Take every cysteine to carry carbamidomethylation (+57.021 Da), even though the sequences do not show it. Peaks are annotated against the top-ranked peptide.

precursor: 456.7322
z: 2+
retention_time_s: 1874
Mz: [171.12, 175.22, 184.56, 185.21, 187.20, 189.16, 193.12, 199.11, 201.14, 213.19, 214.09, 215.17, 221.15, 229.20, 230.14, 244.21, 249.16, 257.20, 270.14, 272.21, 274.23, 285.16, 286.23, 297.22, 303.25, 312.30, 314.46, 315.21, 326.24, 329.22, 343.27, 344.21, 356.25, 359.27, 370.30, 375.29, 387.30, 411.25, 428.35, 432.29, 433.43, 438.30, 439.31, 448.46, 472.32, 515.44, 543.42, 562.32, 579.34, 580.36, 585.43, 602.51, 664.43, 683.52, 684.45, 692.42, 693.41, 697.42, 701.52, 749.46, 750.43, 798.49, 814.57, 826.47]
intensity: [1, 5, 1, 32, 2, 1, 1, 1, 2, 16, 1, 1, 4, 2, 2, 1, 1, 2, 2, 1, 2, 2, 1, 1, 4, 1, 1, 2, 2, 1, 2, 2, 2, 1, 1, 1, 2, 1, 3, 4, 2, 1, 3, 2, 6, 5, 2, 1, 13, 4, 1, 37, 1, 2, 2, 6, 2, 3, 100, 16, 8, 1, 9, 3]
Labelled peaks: y1 +R = 175.22 | y2 +Q = 303.25 | y3 +E = 432.29 | y4 +F = 579.34 | y5 +L = 692.42 | y6 +G = 749.46 | b2 +YG = 221.15 | y4 isotope = 580.36 | y5 isotope = 693.41 | y6 isotope = 750.43
Leading candidate: YGLFEQR
Confidence in the match: 90%
Next best: none in contention
Modifications: none
Formula: C42H61N11O12
Calculated monoisotopic mass: 911.4501 Da
Precursor error: -0.3 ppm
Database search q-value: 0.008
Observed mass: 911.450 Da

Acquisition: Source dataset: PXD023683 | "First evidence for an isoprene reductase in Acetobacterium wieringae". The proteins underwent trypsin digestion. Instrument: Orbitrap Fusion Lumos; fragmentation: HCD. Fragment m/z values are accurate only to about 0.5.